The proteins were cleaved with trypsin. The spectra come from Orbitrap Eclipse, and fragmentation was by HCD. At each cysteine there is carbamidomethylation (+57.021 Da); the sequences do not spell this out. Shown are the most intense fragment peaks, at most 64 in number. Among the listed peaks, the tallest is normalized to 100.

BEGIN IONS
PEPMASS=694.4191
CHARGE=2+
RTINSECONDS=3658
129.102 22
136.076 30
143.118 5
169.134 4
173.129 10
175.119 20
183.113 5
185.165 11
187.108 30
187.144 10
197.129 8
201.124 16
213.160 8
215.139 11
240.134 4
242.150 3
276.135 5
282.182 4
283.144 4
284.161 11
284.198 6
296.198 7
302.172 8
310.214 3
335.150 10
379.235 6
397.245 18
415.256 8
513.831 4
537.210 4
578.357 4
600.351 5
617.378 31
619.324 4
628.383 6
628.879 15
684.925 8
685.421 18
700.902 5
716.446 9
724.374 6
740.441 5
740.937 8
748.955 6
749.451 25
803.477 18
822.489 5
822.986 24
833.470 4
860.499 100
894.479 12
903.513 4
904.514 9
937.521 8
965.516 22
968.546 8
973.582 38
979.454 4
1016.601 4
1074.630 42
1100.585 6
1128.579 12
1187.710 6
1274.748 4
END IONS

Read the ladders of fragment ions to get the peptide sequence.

The precursor sits at m/z 694.4191 with charge 2+, so the neutral mass is 1386.824 Da.

Starting from water plus a proton (19.018), the y series reads from the C-terminus:
y1 175.119: +156.101 = R
y? 617.378: +442.259 = a gap of unknown composition
y? 716.446: +99.068 = V
y? 803.477: +87.031 = S
y? 860.499: +57.022 = G
y? 973.582: +113.083 = L/I
y? 1074.630: +101.048 = T
y? 1187.710: +113.080 = L/I
y? 1274.748: +87.038 = S
MH+ minus the last y ion: 113.08 = L/I

b ladder, starting at 1.007 for a proton, read from the N-terminus:
b2 201.124: +200.117 = a gap (could be L/I + S, or T + V, in either order)
b4 415.256: +214.132 = a gap (could be L/I + T, in either order)

From these steps alone: LSLTLGSV[442.259]R. L is written for L/I.

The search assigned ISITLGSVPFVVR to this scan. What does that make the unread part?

442.259 = PFVV (calculated 442.258)
Its calculated mass is 1386.823 Da, and the precursor gives 1386.824.

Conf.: 0.99
Peak assignments:
175.119,y1
617.378,y5
716.446,y6
803.477,y7
860.499,y8
973.582,y9
1074.630,y10
1187.710,y11
1274.748,y12
201.124,b2
415.256,b4
600.351,y5-NH3
183.113,b2-H2O
296.198,b3-H2O
397.245,b4-H2O
173.129,a2
169.134,int VP-CO
187.108,int SV
187.144,int IT-CO
197.129,int VP
215.139,int IT
284.161,int SVP
302.172,int SIT